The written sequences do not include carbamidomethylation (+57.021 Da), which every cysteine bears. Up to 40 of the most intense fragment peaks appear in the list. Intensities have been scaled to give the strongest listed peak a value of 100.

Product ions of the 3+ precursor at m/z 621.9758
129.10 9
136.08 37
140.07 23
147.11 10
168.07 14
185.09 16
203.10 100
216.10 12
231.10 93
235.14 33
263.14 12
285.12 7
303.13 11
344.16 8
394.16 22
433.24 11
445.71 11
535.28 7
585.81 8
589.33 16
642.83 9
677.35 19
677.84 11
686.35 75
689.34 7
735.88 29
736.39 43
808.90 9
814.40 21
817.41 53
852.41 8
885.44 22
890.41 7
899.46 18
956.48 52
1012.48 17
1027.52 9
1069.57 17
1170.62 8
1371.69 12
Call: TEYVSNTIAAHDNTSLK
Assignment confidence: secure, 99%
Modifications: none; Mass error: +2.4 ppm; Intensity explained: 77%; Bonds covered: 11 of 16; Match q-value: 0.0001; Taxon: Saccharomyces cerevisiae
Annotation:
  203.10 a2
  231.10 b2
  686.35 y13 2+
  817.41 y15 2+
  956.48 y9
  136.08 imm Y
  235.14 YV-CO internal
  735.88 y14 2+
  394.16 b3
  885.44 y8
  814.40 y7
  677.35 y6
  1069.57 y10
  1371.69 y13
  263.14 YV internal
  216.10 NT internal
  677.84 y13-NH3 2+
  303.13 SNT internal
  147.11 y1
  808.90 y15-NH3 2+
  642.83 y12 2+
  129.10 y1-H2O
  585.81 y11 2+
  1170.62 y11
  535.28 y10 2+
  285.12 SNT-H2O internal

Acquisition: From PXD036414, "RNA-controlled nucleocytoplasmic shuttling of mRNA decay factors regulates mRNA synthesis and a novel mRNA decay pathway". Sample from Saccharomyces cerevisiae. Recorded for this sample: treatment: anti-FLAG pull-down (bait Xrn1-FLAG); extract: SDS-PAGE in-gel tryptic digest. Digest: trypsin. Run on Q Exactive, fragmented with HCD.